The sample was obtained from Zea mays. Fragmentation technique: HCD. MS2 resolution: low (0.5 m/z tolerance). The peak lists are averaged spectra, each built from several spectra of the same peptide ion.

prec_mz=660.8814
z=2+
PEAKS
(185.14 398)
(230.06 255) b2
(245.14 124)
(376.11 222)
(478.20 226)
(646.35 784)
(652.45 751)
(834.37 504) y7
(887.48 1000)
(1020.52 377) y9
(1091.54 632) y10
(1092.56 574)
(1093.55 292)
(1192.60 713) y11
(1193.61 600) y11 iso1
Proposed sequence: KTASVLC(+57.02)LTTVK, highly likely
Modifications: carbamidomethylation on C7
Monoisotopic mass: 1319.7483 Da
Matched intensity: 41%